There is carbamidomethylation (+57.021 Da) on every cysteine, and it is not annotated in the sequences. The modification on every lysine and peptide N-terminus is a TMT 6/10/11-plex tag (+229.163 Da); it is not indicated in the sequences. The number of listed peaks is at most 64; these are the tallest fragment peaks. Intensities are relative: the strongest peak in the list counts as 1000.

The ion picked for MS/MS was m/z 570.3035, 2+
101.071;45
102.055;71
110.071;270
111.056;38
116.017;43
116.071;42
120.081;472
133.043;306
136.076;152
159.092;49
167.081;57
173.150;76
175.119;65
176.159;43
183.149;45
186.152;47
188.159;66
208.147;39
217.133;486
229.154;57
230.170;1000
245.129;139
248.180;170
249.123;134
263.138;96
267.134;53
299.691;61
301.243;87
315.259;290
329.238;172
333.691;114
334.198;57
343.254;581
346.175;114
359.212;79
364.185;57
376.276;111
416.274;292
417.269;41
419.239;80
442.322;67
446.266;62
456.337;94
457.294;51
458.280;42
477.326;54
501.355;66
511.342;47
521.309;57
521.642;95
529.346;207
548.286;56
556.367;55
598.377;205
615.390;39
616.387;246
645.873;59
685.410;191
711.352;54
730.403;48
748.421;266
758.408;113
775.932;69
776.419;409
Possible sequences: {"VSISCPFT": 0.99}
Molecular formula: C48[13C]4H83N10[15N]O15S
Calculated mass: 1138.5895 Da
Intensity explained: 49%
Cleavages seen: 6 of 7
Source protein: Polymeric immunoglobulin receptor (PIGR, A0A9L0T780)
Protein's organism: Equus caballus
Precursor neutral mass: 1138.592 Da
Cleavage: one end was not made by the enzyme
Residues the ladder does not order: F7-T8
Peak assignments: [(267.13, "y(2)"), (364.19, "y(3)"), (329.24, "b(1)"), (416.27, "b(2)"), (529.35, "b(3)"), (616.39, "b(4)"), (776.42, "b(5)"), (102.06, "y(1)-H2O"), (249.12, "y(2)-H2O"), (346.18, "y(3)-H2O"), (511.34, "b(3)-H2O"), (598.38, "b(4)-H2O"), (758.41, "b(5)-H2O"), (301.24, "a(1)"), (501.36, "a(3)"), (748.42, "a(5)"), (120.08, "imm. F"), (133.04, "imm. C(cam)"), (230.17, "whole tag")]

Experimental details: Sample from Equus caballus. The sample was digested using trypsin. The mass spectrometer was Q Exactive Plus.